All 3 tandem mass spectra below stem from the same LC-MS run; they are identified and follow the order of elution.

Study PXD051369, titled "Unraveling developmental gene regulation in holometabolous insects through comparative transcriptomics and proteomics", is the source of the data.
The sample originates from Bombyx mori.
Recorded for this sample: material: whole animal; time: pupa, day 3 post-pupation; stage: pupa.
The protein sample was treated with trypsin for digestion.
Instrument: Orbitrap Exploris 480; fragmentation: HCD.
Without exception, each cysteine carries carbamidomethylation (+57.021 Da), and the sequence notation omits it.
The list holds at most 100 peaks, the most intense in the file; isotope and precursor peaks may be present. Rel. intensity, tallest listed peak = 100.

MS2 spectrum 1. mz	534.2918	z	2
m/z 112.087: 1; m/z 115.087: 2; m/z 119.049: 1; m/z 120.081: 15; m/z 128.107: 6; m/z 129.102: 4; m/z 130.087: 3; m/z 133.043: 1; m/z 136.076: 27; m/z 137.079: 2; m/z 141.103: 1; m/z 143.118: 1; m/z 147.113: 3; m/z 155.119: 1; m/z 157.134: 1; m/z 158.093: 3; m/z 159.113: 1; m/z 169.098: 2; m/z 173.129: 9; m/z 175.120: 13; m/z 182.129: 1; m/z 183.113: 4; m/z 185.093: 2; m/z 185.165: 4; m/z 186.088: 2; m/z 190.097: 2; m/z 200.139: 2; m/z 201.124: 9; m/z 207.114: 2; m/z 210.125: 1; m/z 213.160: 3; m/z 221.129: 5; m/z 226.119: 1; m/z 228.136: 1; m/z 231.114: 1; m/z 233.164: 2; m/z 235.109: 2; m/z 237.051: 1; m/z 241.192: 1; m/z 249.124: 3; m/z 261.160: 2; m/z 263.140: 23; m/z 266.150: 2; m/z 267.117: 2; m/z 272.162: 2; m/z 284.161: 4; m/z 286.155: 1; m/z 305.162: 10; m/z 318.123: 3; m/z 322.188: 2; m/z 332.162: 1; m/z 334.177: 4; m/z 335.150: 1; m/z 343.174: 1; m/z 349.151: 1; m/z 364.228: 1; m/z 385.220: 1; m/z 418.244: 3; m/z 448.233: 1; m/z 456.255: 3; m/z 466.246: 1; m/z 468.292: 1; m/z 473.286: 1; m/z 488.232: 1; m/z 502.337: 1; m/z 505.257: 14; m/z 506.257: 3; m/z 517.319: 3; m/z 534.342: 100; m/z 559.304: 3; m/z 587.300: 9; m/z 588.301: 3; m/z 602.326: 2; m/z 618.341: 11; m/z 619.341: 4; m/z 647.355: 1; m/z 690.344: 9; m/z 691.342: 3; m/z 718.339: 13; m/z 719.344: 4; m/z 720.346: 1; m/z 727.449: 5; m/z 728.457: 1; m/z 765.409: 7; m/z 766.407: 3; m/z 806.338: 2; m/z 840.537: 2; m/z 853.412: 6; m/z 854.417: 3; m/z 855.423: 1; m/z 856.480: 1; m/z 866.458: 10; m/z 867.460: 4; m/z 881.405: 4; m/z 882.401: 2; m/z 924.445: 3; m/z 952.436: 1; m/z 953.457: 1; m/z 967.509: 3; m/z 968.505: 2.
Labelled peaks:
y1 +R 175.120
y2 +C 335.150
y3 +I 448.233
y4 +G 505.257
y5 +L 618.341
y6 +F 765.409
y7 +T 866.458
y8 +T 967.509
b2 +VT 201.124
y1-NH3 158.093
y2-NH3 318.123
y4-NH3 488.232
b2-H2O 183.113
b3-H2O 284.161
a2 173.129
R-NH3 immonium 112.087
F immonium 120.081
C(cam) immonium 133.043
y4 isotope 506.257
y5 isotope 619.341
y6 isotope 766.407
y7 isotope 867.460
y8 isotope 968.505
Sequences that fit:
1. VTTFLGICR picked at isotope +1, probability 99%
Theoretical neutral mass: 1065.5641 Da; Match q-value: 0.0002; Order not shown by the fragments: none

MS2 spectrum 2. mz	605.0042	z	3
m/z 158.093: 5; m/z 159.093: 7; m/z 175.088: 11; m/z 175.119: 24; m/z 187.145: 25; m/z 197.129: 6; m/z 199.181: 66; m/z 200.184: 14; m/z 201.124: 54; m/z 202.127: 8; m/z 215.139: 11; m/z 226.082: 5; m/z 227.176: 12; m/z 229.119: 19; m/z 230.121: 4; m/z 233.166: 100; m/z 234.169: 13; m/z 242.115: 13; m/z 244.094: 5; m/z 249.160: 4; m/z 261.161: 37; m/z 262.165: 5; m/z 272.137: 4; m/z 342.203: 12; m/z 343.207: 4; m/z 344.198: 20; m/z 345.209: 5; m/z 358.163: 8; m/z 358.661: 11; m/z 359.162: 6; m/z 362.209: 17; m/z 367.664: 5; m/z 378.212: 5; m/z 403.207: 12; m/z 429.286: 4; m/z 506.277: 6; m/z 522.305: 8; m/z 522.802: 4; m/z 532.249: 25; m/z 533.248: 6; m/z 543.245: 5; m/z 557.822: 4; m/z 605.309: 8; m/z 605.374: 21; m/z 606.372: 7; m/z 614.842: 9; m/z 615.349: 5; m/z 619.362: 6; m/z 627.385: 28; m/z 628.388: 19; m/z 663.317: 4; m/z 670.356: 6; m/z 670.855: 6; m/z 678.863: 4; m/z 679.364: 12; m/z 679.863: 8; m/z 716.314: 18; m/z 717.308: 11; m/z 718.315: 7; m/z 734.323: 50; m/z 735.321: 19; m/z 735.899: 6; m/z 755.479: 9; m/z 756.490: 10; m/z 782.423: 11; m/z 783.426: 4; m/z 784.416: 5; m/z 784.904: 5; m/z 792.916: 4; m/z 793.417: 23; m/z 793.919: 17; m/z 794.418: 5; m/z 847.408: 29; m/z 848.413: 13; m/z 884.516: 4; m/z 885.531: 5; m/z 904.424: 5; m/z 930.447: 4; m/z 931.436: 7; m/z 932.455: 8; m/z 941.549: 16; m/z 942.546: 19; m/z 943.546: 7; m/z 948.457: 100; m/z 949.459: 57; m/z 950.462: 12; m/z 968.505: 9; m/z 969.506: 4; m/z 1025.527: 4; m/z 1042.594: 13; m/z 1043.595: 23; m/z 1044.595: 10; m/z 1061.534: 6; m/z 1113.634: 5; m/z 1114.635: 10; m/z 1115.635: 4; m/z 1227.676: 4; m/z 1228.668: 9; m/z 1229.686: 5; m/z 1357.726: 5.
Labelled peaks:
y1 +R 175.119
y5 627.385
y6 +K 755.479
y7 +E 884.516
y8 +G 941.549
y9 +T 1042.594
y10 +A 1113.634
y11 +N 1227.676
y12^2+ +E 678.863
y14^2+ +DI 792.916
b2 +LI 227.176
b3 +D 342.203
y1-NH3 158.093
y12-NH3^2+ 670.356
a2 199.181
internal DIE 358.163
a2 isotope 200.184
b3 isotope 343.207
y5 isotope 628.388
y12-NH3^2+ isotope 670.855
y12^2+ isotope 679.364
y12^2+ 2nd isotope 679.863
y14^2+ isotope 793.417
y14^2+ 2nd isotope 793.919
y14^2+ 3rd isotope 794.418
y8 isotope 942.546
y8 2nd isotope 943.546
y9 isotope 1043.595
y9 2nd isotope 1044.595
y10 isotope 1114.635
y10 2nd isotope 1115.635
Sequences that fit:
1. LIDIENATGEKPEIIR picked at isotope +2, probability 98%
Theoretical neutral mass: 1809.9836 Da; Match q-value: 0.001; Order not shown by the fragments: P12-I15

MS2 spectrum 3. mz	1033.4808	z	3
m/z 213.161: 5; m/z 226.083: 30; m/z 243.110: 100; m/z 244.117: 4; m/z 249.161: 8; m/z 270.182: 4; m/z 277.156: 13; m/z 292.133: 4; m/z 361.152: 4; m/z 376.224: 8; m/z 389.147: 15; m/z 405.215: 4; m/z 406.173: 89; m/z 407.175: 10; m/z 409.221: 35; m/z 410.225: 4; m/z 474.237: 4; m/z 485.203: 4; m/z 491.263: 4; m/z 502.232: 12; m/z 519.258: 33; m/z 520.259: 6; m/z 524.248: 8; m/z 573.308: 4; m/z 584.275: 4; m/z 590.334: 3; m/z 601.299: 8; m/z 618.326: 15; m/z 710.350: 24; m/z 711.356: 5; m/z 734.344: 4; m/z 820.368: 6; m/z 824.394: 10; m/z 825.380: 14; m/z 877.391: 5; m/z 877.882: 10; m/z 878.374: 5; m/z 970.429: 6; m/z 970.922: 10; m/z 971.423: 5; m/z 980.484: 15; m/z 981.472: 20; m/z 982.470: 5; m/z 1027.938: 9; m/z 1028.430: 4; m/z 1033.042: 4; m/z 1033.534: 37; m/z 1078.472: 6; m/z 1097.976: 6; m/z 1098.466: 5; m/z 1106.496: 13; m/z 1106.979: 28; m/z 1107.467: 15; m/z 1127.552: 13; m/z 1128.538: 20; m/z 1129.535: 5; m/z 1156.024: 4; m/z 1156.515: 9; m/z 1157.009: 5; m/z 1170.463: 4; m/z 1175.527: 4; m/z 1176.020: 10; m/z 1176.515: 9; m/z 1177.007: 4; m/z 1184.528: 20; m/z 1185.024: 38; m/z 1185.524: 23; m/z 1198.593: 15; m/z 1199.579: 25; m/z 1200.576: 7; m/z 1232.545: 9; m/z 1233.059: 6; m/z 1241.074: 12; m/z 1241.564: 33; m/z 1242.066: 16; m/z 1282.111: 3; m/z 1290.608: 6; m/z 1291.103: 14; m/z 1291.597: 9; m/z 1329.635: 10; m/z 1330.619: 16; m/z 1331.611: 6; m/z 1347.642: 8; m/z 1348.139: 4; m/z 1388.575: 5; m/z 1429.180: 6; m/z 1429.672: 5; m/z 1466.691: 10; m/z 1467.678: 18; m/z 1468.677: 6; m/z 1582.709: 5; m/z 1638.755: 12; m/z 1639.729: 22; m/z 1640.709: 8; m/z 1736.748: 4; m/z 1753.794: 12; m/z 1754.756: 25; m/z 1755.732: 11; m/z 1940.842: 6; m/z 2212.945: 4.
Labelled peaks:
y3 +SFR 409.221
y4 +D 524.248
y6 +SV 710.350
y7 +N[Deamidated] 825.380
y9 +GV 981.472
y10 +F 1128.538
y11 +A 1199.579
y12 +M 1330.619
y13 +H 1467.678
y13^2+ 734.344
y14 +D 1582.709
y15 +G 1639.729
y15^2+ 820.368
y16 +N 1753.794
y16^2+ 877.391
y17^2+ +W 970.429
y20^2+ +GTN 1106.496
y21^2+ +V 1156.024
y22^2+ +G 1184.528
y23^2+ +L 1241.074
y24^2+ +V 1290.608
b2 +NQ 243.110
b3 +Y 406.173
b4 +L 519.258
b5 +V 618.326
y16-NH3 1736.748
y20-NH3^2+ 1097.976
y22-H2O^2+ 1175.527
y22-NH3^2+ 1176.020
y23-NH3^2+ 1232.545
y24-NH3^2+ 1282.111
b2-NH3 226.083
b3-NH3 389.147
b4-NH3 502.232
b5-NH3 601.299
a4 491.263
a5 590.334
internal LV 213.161
internal YL-CO 249.161
internal VLG 270.182
internal YL 277.156
internal QY 292.133
internal YLV 376.224
internal QYL 405.215
internal MAFG 407.175
y3 isotope 410.225
b4 isotope 520.259
y6 isotope 711.356
y17^2+ isotope 970.922
y17^2+ 2nd isotope 971.423
y9 isotope 982.470
y10 isotope 1129.535
y22-NH3^2+ isotope 1176.515
y22-NH3^2+ 2nd isotope 1177.007
y22^2+ isotope 1185.024
y22^2+ 2nd isotope 1185.524
y11 isotope 1200.576
y24^2+ isotope 1291.103
y24^2+ 2nd isotope 1291.597
y12 isotope 1331.611
y13 isotope 1468.677
Sequences that fit:
1. NQYLVLGVGTNWNGDHMAFGVN[Deamidated]SVDSFR, probability 85%
2. anything else, probability 15%
Theoretical neutral mass: 3097.4352 Da; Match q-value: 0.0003; Order not shown by the fragments: N1-Q2, G9-N11, G20-V21, S23-V24, S26-R28